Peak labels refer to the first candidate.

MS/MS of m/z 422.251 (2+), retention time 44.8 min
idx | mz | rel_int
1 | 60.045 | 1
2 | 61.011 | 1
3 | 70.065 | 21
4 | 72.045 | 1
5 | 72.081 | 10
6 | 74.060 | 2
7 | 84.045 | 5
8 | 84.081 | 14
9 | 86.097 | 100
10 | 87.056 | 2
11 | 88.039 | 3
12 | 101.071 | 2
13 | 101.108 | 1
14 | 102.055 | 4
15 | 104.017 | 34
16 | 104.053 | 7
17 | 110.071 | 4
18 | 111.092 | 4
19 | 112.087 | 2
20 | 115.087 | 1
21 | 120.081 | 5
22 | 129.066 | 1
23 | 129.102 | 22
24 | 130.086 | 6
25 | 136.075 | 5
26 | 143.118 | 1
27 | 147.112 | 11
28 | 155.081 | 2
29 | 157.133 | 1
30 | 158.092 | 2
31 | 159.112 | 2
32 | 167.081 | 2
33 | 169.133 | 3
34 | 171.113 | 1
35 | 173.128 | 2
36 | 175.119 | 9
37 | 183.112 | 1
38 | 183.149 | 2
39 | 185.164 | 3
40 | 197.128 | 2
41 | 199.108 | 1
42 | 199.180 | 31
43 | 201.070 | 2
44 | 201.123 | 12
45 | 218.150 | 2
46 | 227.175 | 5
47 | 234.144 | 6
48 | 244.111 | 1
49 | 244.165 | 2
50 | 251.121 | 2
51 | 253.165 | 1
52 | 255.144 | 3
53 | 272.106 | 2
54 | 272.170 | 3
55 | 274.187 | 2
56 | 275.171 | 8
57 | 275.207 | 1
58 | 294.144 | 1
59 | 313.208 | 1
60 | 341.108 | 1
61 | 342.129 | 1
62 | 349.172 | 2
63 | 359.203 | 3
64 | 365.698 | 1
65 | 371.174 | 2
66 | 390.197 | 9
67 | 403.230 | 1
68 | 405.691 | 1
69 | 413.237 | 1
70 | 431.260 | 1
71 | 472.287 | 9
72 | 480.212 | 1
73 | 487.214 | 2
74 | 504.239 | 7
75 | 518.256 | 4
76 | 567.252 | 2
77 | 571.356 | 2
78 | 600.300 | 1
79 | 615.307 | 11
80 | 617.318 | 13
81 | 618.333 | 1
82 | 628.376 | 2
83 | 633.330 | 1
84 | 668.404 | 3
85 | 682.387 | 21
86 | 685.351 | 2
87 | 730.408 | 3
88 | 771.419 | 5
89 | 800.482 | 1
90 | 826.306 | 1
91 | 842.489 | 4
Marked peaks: {"y1+ +R": 175.119, "y2+ +V": 274.187, "y3+ +E": 403.230, "y4+ +D": 518.256, "y5+ +V": 617.318, "y6+ +I": 730.408, "b2+ +II": 227.175, "y1-NH3+": 158.092, "y4-NH3++": 251.121, "y5-NH3+": 600.300, "a2+": 199.180, "imm. V": 72.081, "imm. E-H2O": 84.045, "imm. L/I": 86.097, "imm. D": 88.039, "imm. E": 102.055, "imm. R-NH3": 112.087}
Candidates, best first:
1) IIVDEVR (confidence 99%)
Mods: none
Elemental formula: C37H66N10O12
Intensity explained: 38%
Bond coverage: 6 of 6
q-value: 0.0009
Order not fixed by the main ion series: none

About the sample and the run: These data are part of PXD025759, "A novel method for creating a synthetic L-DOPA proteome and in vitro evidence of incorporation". The sample material stems from Homo sapiens. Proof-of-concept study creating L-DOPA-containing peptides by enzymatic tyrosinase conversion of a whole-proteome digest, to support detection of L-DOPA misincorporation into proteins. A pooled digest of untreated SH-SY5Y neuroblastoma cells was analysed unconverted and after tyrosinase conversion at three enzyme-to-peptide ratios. Sample details: strain: SH-SY5Y; material: cell lysate tryptic digest (pooled, untreated cells); treatment: none (unconverted control digest); dose: none. Proteins were cut into peptides with trypsin. The spectra were recorded on Q Exactive.